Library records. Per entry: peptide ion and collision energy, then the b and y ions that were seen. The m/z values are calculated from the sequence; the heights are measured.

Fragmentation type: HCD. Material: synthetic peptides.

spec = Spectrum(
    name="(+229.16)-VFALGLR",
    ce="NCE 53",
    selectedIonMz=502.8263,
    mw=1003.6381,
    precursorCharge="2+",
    ions=[
    (175.12, 94, "y1"),
    (288.20, 4, "y2"),
    (329.24, 84, "b1"),
    (345.22, 9, "y3"),
    (458.31, 5, "y4"),
    (476.31, 100, "b2"),
    (529.35, 7, "y5"),
    (547.34, 80, "b3"),
    (660.43, 10, "b4"),
    (676.41, 5, "y6"),
    (717.45, 5, "b5")
]
)

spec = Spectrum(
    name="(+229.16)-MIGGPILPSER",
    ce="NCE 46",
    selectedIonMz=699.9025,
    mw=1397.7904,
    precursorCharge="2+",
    ions=[
    (175.12, 66, "y1"),
    (304.16, 7, "y2"),
    (361.21, 78, "b1"),
    (391.19, 3, "y3"),
    (474.29, 21, "b2"),
    (488.25, 30, "y4"),
    (531.32, 25, "b3"),
    (588.34, 100, "b4"),
    (601.33, 8, "y5"),
    (685.39, 12, "b5"),
    (714.41, 1, "y6"),
    (798.47, 20, "b6"),
    (811.47, 5, "y7"),
    (868.49, 4, "y8"),
    (911.56, 3, "b7"),
    (925.51, 13, "y9"),
    (1038.59, 8, "y10")
]
)

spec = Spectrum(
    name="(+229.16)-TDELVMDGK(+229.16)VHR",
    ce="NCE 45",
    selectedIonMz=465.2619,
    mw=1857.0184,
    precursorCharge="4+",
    ions=[
    (175.12, 34, "y1"),
    (312.18, 5, "y2"),
    (331.22, 7, "b1"),
    (411.25, 4, "y3"),
    (413.27, 39, "y5++"),
    (446.24, 82, "b2"),
    (470.78, 19, "y6++"),
    (536.30, 28, "y7++"),
    (575.29, 100, "b3"),
    (585.83, 7, "y8++"),
    (642.38, 2, "y9++"),
    (688.37, 26, "b4"),
    (787.44, 3, "b5"),
    (918.48, 1, "b6")
]
)

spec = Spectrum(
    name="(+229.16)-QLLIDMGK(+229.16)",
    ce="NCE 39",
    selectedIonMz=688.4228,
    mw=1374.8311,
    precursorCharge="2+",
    ions=[
    (358.23, 100, "b1"),
    (376.28, 26, "y1"),
    (433.30, 29, "y2"),
    (471.31, 61, "b2"),
    (564.34, 61, "y3"),
    (584.40, 50, "b3"),
    (679.36, 32, "y4"),
    (697.48, 15, "b4"),
    (792.45, 22, "y5"),
    (812.51, 31, "b5"),
    (905.53, 16, "y6"),
    (943.55, 4, "b6"),
    (1018.62, 14, "y7")
]
)

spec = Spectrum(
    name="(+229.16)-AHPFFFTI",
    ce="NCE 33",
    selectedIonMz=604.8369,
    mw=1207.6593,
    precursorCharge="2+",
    ions=[
    (132.10, 10, "y1"),
    (233.15, 69, "y2"),
    (341.70, 100, "b4++"),
    (380.22, 4, "y3"),
    (415.23, 81, "b5++"),
    (438.27, 92, "b2"),
    (488.77, 12, "b6++"),
    (535.32, 4, "b3"),
    (539.29, 7, "b7++"),
    (682.39, 78, "b4"),
    (829.46, 83, "b5"),
    (976.52, 22, "b6"),
    (1077.57, 2, "b7")
]
)

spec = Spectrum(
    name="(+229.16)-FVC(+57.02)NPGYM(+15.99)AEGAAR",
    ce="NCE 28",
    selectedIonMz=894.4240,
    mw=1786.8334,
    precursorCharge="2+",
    ions=[
    (175.12, 36, "y1"),
    (246.16, 7, "y2"),
    (317.19, 4, "y3"),
    (374.21, 75, "y4"),
    (377.24, 100, "b1"),
    (476.31, 75, "b2"),
    (503.26, 6, "y5"),
    (574.29, 14, "y6"),
    (636.34, 42, "b3"),
    (721.33, 5, "y7"),
    (750.38, 96, "b4"),
    (847.43, 6, "b5"),
    (884.39, 3, "y8"),
    (904.45, 19, "b6"),
    (941.41, 5, "y9"),
    (1038.47, 31, "y10"),
    (1067.52, 18, "b7"),
    (1152.51, 10, "y11"),
    (1214.55, 5, "b8"),
    (1312.54, 13, "y12"),
    (1411.61, 10, "y13"),
    (1414.63, 9, "b10"),
    (1613.73, 2, "b13")
]
)